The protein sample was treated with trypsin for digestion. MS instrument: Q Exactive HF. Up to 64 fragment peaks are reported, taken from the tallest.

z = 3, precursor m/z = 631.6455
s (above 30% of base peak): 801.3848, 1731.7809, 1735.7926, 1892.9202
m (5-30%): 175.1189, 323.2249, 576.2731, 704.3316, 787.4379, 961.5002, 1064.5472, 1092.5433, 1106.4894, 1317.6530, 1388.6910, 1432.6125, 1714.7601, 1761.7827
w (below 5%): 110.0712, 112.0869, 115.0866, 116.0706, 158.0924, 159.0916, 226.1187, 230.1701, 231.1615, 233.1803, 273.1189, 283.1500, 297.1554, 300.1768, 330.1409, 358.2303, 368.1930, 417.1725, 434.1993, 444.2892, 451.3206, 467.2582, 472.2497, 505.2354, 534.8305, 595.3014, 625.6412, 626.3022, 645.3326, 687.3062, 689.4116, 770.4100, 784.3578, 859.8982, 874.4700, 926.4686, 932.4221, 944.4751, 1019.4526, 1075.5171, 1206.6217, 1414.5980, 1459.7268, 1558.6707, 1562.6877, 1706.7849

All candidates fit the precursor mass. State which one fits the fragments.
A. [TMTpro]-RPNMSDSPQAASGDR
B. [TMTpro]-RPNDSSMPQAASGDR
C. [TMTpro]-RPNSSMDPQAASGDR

The answer is B, [TMTpro]-RPNDSSMPQAASGDR. How many b and y ions does each candidate match? 14 for A, 19 for B and 14 for C.

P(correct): 99%
Fragment matches: 175.1189 y1, 434.1993 y4, 505.2354 y5, 576.2731 y6, 704.3316 y7, 801.3848 y8, 932.4221 y9, 1019.4526 y10, 1106.4894 y11, 1432.6125 y14, 231.1615 b1^2+, 787.4379 b4, 874.4700 b5, 961.5002 b6, 1092.5433 b7, 595.3014 b8^2+, 1317.6530 b9, 1388.6910 b10, 1459.7268 b11, 158.0924 y1-NH3, 273.1189 y2-NH3, 330.1409 y3-NH3, 417.1725 y4-NH3, 687.3062 y7-NH3, 784.3578 y8-NH3, 1414.5980 y14-H2O, 770.4100 b4-NH3, 944.4751 b6-NH3, 472.2497 b6-H2O^2+, 1075.5171 b7-NH3, 1064.5472 a7, 625.6412 parent-H2O^3+, 1892.9202 parent, 297.1554 internal PQA, 368.1930 internal PQAA, 112.0869 Imm-R-NH3